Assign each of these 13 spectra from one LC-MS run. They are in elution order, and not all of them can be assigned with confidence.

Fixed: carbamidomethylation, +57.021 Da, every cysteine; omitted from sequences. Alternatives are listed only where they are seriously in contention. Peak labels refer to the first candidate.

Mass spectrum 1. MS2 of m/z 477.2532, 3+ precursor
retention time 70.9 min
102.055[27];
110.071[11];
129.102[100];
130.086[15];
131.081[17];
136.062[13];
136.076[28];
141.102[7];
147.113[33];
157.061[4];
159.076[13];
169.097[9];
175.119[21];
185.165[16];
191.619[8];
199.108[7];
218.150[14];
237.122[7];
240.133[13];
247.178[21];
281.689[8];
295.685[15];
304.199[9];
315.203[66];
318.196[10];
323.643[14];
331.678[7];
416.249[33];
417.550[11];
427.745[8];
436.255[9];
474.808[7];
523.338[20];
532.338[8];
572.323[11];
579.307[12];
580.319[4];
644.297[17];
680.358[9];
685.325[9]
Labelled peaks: 147.113 (y1 +K), 218.150 (y2 +A), 315.203 (y3 +P), 416.249 (y4 +T), 680.358 (y6 +TY), 129.102 (b2²⁺ +KK), 130.086 (y1-NH3), 331.678 (y6-H2O²⁺), 141.102 (int PA-CO), 169.097 (int PA), 199.108 (int TP), 136.076 (imm Y)
First choice: KKVS(+79.97)LNTYTPAK - 85%; alternatively KKVSLNT(+79.97)YTPAK - 10%
Too few site-determining ions to place the modification firmly.
Mods: phosphorylation on S4; Formula: C61H105N16O21P; Precursor mass error: -0.0 ppm; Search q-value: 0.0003; Source protein: Inositol hexakisphosphate and diphosphoinositol-pentakisphosphate kinase 2 (PPIP5K2, O43314)

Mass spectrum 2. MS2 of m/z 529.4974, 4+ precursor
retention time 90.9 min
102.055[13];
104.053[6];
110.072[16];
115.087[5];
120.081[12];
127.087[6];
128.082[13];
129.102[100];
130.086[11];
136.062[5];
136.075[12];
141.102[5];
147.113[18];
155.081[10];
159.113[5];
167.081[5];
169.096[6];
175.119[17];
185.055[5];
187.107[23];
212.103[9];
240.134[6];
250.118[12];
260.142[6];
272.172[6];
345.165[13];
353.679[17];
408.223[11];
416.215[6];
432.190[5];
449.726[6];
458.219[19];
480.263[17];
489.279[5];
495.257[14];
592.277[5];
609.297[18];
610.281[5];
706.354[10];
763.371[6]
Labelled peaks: 147.113 (y1 +K), 408.223 (y3 +FN), 495.257 (y4 +S), 609.297 (y5 +N), 706.354 (y6 +P), 353.679 (y6²⁺), 763.371 (y7 +G), 260.142 (b2 +MK), 129.102 (y1-H2O), 130.086 (y1-NH3), 592.277 (y5-NH3), 345.165 (y6-NH3²⁺), 104.053 (imm M), 120.081 (imm F)
First choice: MKNIGRDT(+79.97)PTSAGPNSFNK - 80%; alternatively MKNIGRDTPTS(+79.97)AGPNSFNK - 5%
Too few site-determining ions to place the modification firmly.
Source protein: PEST proteolytic signal-containing nuclear protein (PCNP, Q8WW12)

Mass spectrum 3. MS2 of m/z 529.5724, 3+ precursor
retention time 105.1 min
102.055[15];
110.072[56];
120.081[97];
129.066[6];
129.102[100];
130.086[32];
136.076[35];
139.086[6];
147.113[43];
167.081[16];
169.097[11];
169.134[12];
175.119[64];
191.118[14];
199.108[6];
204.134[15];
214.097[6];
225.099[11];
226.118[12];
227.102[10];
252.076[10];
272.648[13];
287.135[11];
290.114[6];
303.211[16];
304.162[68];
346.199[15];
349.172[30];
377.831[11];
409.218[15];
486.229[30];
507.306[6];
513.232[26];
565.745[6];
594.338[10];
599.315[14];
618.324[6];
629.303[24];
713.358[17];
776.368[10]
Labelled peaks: 147.113 (y1 +K), 349.172 (y3 +SD), 486.229 (y4 +H), 599.315 (y5 +L), 713.358 (y6 +N), 129.102 (y1-H2O), 130.086 (y1-NH3), 169.097 (b2-NH3), 409.218 (b5-H3PO4), 629.303 (b7-H3PO4), 776.368 (b8-H3PO4), 225.099 (int HS), 110.072 (imm H), 120.081 (imm F), 136.076 (imm Y)
First choice: KGPS(+79.97)GYGFNLHSDK - 95%
Mods: phosphorylation on S4; Formula: C67H100N19O24P; Precursor mass error: +1.7 ppm; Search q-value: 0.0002; Source protein: Na(+)/H(+) exchange regulatory cofactor NHE-RF1 (NHERF1, O14745)

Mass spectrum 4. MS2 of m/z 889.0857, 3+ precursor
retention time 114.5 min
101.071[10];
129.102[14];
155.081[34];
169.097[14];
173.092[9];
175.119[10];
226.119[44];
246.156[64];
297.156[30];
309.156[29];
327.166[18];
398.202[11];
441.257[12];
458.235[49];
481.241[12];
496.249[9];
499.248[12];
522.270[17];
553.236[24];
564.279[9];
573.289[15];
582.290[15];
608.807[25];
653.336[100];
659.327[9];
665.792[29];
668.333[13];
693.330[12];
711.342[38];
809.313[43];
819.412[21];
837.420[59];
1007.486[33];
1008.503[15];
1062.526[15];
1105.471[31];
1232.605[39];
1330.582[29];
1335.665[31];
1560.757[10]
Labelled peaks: 175.119 (y1 +R), 246.156 (y2 +A), 458.235 (y4 +PD), 809.313 (y7 +PSS(+79.97)), 1105.471 (y10 +PAQ), 553.236 (y10²⁺), 1330.582 (y13 +PGA), 665.792 (y13²⁺), 441.257 (b5), 653.336 (b7 +PD), 327.166 (b7²⁺), 837.420 (b9 +PS), 496.249 (b11²⁺ +PG), 1062.526 (b12 +A), 582.290 (b13²⁺ +T), 1335.665 (b15 +AT), 668.333 (b15²⁺), 1560.757 (b18 +PGA), 711.342 (y7-H3PO4), 1007.486 (y10-H3PO4), 1232.605 (y13-H3PO4), 819.412 (b9-H2O), 573.289 (b13-H2O²⁺), 608.807 (b14-H2O²⁺), 659.327 (b15-H2O²⁺), 155.081 (int PG), 169.097 (int AP), 173.092 (int AT), 226.119 (int QP), 297.156 (int PAQ), 398.202 (int PGATA), 481.241 (int PAQPS), 499.248 (int PGATAT), 522.270 (int PGAPAQ), 101.071 (imm Q)
First choice: VRGGAPDPSPGATATPGAPAQPSS(+79.97)PDAR - 80%; alternatively VRGGAPDPSPGATATPGAPAQPS(+79.97)SPDAR - 10%
Too few site-determining ions to place the modification firmly.
Source protein: Zinc finger and BTB domain-containing protein 7A (ZBTB7A, O95365)

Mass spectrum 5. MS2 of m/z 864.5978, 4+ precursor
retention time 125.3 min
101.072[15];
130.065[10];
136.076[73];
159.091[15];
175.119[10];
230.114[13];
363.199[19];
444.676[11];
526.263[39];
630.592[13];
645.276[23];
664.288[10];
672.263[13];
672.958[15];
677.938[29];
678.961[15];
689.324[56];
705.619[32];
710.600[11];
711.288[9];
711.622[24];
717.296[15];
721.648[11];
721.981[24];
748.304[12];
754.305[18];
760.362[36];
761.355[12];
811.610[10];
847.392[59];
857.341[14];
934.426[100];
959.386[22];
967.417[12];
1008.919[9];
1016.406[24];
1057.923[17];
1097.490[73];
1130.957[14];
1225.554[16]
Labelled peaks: 175.119 (y1 +R), 363.199 (y3 +TS), 526.263 (y4 +Y), 689.324 (y5 +Y), 760.362 (y6 +A), 847.392 (y7 +S), 934.426 (y8 +S), 1097.490 (y9 +Y), 1225.554 (y10 +Q), 710.600 (b16³⁺), 444.676 (b7-H3PO4²⁺), 959.386 (b15-H3PO4²⁺), 1016.406 (b16-H3PO4²⁺), 1130.957 (b18-H3PO4²⁺), 230.114 (int TQ), 101.072 (imm Q), 136.076 (imm Y), 159.091 (imm W)
First choice: RS(+79.97)RS(+79.97)HSDNDRPNCSWNTQYSSAYYTSR - 30%; alternatively RSRS(+79.97)HS(+79.97)DNDRPNCSWNTQYSSAYYTSR - 25%; alternatively RS(+79.97)RSHS(+79.97)DNDRPNCSWNTQYSSAYYTSR - 20%
Too few site-determining ions to place the modification firmly.

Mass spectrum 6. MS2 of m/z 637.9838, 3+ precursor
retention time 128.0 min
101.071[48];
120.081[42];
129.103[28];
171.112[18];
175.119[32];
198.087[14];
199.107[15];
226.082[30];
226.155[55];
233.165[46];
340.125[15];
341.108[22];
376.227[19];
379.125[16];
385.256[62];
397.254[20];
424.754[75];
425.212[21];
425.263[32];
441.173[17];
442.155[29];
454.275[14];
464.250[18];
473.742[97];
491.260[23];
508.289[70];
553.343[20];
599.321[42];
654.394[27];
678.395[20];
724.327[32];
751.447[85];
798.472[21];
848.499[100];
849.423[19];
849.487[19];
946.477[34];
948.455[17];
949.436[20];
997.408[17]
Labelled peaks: 175.119 (y1 +R), 385.256 (y3 +PI), 849.423 (y7), 425.212 (y7²⁺), 946.477 (y8 +P), 473.742 (y8²⁺), 454.275 (y4-H3PO4), 553.343 (y5-H3PO4), 654.394 (y6-H3PO4), 751.447 (y7-H3PO4), 376.227 (y7-H3PO4²⁺), 848.499 (y8-H3PO4), 424.754 (y8-H3PO4²⁺), 678.395 (y13-H3PO4²⁺), 226.082 (b2-NH3), 340.125 (b3-H2O), 341.108 (b3-NH3), 441.173 (b4-H2O), 442.155 (b4-NH3), 724.327 (b7-NH3), 948.455 (b9-H2O), 949.436 (b9-NH3), 101.071 (a1), 171.112 (int TP-CO), 199.107 (int TP), 226.155 (int PK), 508.289 (int PKGPQ)
First choice: QNDTPKGPQPPTVS(+79.97)PIR - 99%
Mods: phosphorylation on S14; Formula: C79H131N24O29P; Precursor mass error: +2.3 ppm; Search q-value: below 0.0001; Source protein: 28S rRNA (cytosine(4447)-C(5))-methyltransferase (NOP2, P46087)

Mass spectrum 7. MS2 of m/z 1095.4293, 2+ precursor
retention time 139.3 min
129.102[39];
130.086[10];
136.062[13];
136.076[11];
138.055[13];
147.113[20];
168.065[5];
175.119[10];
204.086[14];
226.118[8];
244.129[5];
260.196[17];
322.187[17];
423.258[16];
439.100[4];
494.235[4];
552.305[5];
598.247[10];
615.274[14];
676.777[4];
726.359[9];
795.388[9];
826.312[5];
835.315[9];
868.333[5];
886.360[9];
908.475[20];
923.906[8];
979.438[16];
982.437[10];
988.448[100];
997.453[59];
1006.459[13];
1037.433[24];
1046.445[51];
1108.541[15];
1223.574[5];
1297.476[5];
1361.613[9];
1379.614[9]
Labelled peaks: 147.113 (y1 +K), 260.196 (y2 +I), 423.258 (y3 +Y), 552.305 (y4 +E), 726.359 (y6 +SS), 1006.459 (y8 +LS(+79.97)), 244.129 (b2 +KD), 615.274 (b5 +NQE), 1297.476 (b11), 129.102 (y1-H2O), 130.086 (y1-NH3), 795.388 (y7-H3PO4), 908.475 (y8-H3PO4), 988.448 (y8-H2O), 1108.541 (y10-H3PO4), 1223.574 (y11-H3PO4), 226.118 (b2-H2O), 598.247 (b5-NH3), 886.360 (b8-H3PO4), 835.315 (b15-H3PO4²⁺), 1046.445 (p-H3PO4²⁺), 136.076 (imm Y)
First choice: KDNQESS(+79.97)DAELS(+79.97)SSEYIK - 30%; alternatively KDNQES(+79.97)SDAELS(+79.97)SSEYIK - 20%; alternatively KDNQESS(+79.97)DAELSSS(+79.97)EYIK - 15%; alternatively KDNQESS(+79.97)DAELSS(+79.97)SEYIK - 15%
Too few site-determining ions to place the modification firmly.

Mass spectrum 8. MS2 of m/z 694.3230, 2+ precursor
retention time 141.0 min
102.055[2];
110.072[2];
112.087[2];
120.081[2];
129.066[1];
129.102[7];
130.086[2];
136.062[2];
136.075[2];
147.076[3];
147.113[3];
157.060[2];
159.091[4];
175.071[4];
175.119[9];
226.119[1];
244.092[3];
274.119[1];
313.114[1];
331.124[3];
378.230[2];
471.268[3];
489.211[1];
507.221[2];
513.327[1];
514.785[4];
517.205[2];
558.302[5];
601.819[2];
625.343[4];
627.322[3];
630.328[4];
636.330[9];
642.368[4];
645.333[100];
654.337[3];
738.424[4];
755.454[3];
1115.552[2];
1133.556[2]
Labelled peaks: 175.119 (y1 +R), 175.071 (b2 +SS), 513.327 (y4-H3PO4), 642.368 (y5-H3PO4), 755.454 (y6-H3PO4), 378.230 (y6-H3PO4²⁺), 471.268 (y7-H3PO4²⁺), 514.785 (y8-H3PO4²⁺), 558.302 (y9-H3PO4²⁺), 601.819 (y10-H3PO4²⁺), 157.060 (b2-H2O), 244.092 (b3-H2O), 331.124 (b4-H2O), 517.205 (b5-H2O), 1115.552 (b10-H3PO4), 147.076 (a2), 645.333 (p-H3PO4²⁺), 274.119 (int SW), 102.055 (imm E), 112.087 (imm R-NH3), 159.091 (imm W)
First choice: SSSSWIES(+79.97)LRR - 99%
Mods: phosphorylation on S8; Formula: C55H91N18O22P; Precursor mass error: +1.6 ppm; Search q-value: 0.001; Source protein: Phospholipid-transporting ATPase ID (ATP8B2, P98198)

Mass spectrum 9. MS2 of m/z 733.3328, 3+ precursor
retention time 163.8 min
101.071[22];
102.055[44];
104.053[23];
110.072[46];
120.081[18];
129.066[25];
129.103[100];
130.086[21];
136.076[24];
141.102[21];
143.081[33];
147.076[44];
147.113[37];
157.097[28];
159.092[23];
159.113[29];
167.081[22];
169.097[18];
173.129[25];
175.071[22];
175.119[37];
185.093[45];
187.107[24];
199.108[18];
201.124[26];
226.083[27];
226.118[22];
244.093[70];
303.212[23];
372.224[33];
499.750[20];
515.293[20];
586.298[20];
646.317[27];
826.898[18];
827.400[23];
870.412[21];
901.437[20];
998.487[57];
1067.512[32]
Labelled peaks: 147.113 (y1 +K), 646.317 (y5), 901.437 (y8 +PAS), 998.487 (y9 +P), 499.750 (y9²⁺), 175.071 (b2 +SS), 129.103 (y1-H2O), 130.086 (y1-NH3), 1067.512 (y10-H3PO4), 826.898 (y15-H3PO4²⁺), 870.412 (y16-H3PO4²⁺), 244.093 (b3-H2O), 147.076 (a2), 586.298 (int PSSWK), 102.055 (imm E), 159.092 (imm W), 827.400 (y15-H3PO4²⁺ M+1)
First choice: SSSVSPSSWKS(+79.97)PPASPESWK - 70%; alternatively SSSVSPS(+79.97)SWKSPPASPESWK - 10%; alternatively SSSVSPSS(+79.97)WKSPPASPESWK - 5%; alternatively SSSVS(+79.97)PSSWKSPPASPESWK - 5%
Too few site-determining ions to place the modification firmly.
Source protein: Chromosome alignment-maintaining phosphoprotein 1 (CHAMP1, Q96JM3)

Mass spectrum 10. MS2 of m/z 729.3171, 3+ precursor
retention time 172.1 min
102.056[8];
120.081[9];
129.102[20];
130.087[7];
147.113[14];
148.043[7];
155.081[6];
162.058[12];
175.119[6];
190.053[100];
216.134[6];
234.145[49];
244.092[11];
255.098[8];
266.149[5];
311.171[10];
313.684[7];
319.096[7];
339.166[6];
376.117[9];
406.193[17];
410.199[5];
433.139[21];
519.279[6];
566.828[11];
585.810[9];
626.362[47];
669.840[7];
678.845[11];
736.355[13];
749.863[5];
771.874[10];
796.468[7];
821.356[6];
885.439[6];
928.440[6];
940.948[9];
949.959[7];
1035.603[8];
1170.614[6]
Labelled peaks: 147.113 (y1 +K), 234.145 (y2 +S), 406.193 (y4 +GD), 519.279 (y5 +L), 190.053 (b1 +(+42.01)-M(+15.99)), 319.096 (b2 +E), 376.117 (b3 +G), 433.139 (b4 +G), 129.102 (y1-H2O), 130.087 (y1-NH3), 216.134 (y2-H2O), 1170.614 (y11-H3PO4), 585.810 (y11-H3PO4²⁺), 678.845 (y13-H3PO4²⁺), 736.355 (y14-H3PO4²⁺), 771.874 (y15-H3PO4²⁺), 885.439 (y18-H3PO4²⁺), 949.959 (y19-H3PO4²⁺), 255.098 (b2-CH4SO), 162.058 (a1), 244.092 (int EGG), 102.056 (imm E)
First choice: (+42.01)-M(+15.99)EGGLADGEPDRTS(+79.97)LLGDSK - 70%; alternatively (+42.01)-M(+15.99)EGGLADGEPDRT(+79.97)SLLGDSK - 30%
Too few site-determining ions to place the modification firmly.
Source protein: Oxysterol-binding protein-related protein 8 (OSBPL8, Q9BZF1)

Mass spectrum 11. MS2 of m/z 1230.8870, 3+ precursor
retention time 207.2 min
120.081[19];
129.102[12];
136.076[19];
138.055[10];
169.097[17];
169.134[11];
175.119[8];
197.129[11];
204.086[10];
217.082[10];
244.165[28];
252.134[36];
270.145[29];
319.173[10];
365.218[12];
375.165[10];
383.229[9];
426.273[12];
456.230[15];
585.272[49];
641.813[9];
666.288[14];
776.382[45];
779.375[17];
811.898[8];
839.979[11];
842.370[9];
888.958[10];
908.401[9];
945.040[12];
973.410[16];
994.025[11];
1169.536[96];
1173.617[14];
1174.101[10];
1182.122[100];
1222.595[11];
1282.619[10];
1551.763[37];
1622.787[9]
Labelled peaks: 175.119 (y1 +R), 319.173 (y3 +GS), 456.230 (y4 +H), 585.272 (y5 +E), 842.370 (y7 +QE), 973.410 (y8 +M), 1169.536 (y10 +PV), 1282.619 (y11 +L), 641.813 (y11²⁺), 1551.763 (y14 +PAT), 776.382 (y14²⁺), 1622.787 (y15 +A), 811.898 (y15²⁺), 375.165 (b4-H3PO4), 666.288 (b7-H3PO4), 779.375 (b8-H3PO4), 169.097 (int AP), 169.134 (int PV-CO), 197.129 (int PV), 217.082 (int SE), 252.134 (int PAT-H2O), 270.145 (int PAT), 383.229 (int PATL), 120.081 (imm F), 136.076 (imm Y)
First choice: ASFS(+79.97)YGALENNDNISEIYAPATLPVMQEEHGSR - 50%; alternatively AS(+79.97)FSYGALENNDNISEIYAPATLPVMQEEHGSR - 35%
Too few site-determining ions to place the modification firmly.
Source protein: NIPA-like protein 3 (NIPAL3, Q6P499)

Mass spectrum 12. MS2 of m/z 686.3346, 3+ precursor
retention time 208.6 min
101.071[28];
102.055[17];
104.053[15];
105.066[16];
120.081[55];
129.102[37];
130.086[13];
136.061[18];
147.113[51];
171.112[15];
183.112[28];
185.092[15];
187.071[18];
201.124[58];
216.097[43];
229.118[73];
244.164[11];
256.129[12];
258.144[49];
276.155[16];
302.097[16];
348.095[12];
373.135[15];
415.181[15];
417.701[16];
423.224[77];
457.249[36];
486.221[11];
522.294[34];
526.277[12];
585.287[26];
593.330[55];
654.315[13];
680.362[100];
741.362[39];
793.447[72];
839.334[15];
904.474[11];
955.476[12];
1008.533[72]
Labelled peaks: 147.113 (y1 +K), 276.155 (y2 +E), 423.224 (y3 +F), 522.294 (y4 +V), 593.330 (y5 +A), 680.362 (y6 +S), 793.447 (y7 +L), 1008.533 (y9 +SQ), 229.118 (b2 +LD), 415.181 (b4 +AD), 486.221 (b5 +A), 585.287 (b6 +V), 129.102 (y1-H2O), 130.086 (y1-NH3), 258.144 (y2-H2O), 904.474 (y8-NH3), 654.315 (b7-H3PO4), 201.124 (a2), 171.112 (int AV), 187.071 (int DA), 216.097 (int SQ), 302.097 (int DAD), 373.135 (int DADA), 101.071 (imm Q), 102.055 (imm E), 120.081 (imm F)
First choice: LDADAVS(+79.97)PTVSQLSAVFEK - 90%; alternatively LDADAVSPT(+79.97)VSQLSAVFEK - 10%
Too few site-determining ions to place the modification firmly.
Mods: phosphorylation on S7; Formula: C87H142N21O34P; Precursor mass error: +2.6 ppm; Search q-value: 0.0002; Source protein: Neurabin-2 (PPP1R9B, Q96SB3)

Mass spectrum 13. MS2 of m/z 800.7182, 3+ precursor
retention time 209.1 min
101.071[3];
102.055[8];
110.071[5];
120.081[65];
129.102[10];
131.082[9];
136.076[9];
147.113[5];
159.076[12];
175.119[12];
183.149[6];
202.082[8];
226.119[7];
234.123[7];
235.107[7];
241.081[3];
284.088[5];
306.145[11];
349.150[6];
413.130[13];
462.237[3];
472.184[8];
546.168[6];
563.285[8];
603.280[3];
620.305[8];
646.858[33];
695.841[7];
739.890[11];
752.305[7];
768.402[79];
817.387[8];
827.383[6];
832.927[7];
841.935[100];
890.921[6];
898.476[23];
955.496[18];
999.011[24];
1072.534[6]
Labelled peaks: 175.119 (y1 +R), 695.841 (y11²⁺), 817.387 (y14²⁺ +GGE), 890.921 (y15²⁺ +F), 159.076 (b2 +SA), 306.145 (b3 +F), 620.305 (b6 +SNL), 646.858 (y11-H3PO4²⁺), 739.890 (y13-H3PO4²⁺), 768.402 (y14-H3PO4²⁺), 841.935 (y15-H3PO4²⁺), 898.476 (y16-H3PO4²⁺), 955.496 (y17-H3PO4²⁺), 999.011 (y18-H3PO4²⁺), 603.280 (b6-NH3), 131.082 (a2), 202.082 (int SN), 235.107 (int FS), 349.150 (int FSN), 462.237 (int FSNL), 102.055 (imm E), 120.081 (imm F), 136.076 (imm Y)
First choice: SAFSNLFGGEPLSYTRFS(+79.97)LAR - 40%; alternatively SAFSNLFGGEPLS(+79.97)YTRFSLAR - 30%; alternatively SAFSNLFGGEPLSYT(+79.97)RFSLAR - 20%
Too few site-determining ions to place the modification firmly.
Source protein: Transferrin receptor protein 1 (TFRC, P02786)

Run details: Species of origin: Homo sapiens. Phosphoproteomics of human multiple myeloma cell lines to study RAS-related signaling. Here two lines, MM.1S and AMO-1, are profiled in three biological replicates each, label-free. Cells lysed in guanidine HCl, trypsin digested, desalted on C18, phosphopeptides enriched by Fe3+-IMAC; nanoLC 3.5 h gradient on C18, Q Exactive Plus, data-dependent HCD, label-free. The sample: health: multiple myeloma; strain: AMO-1; extract: phosphopeptide enrichment (Fe3+-IMAC). The protease here was trypsin. Which instrument and fragmentation? Q Exactive Plus and HCD.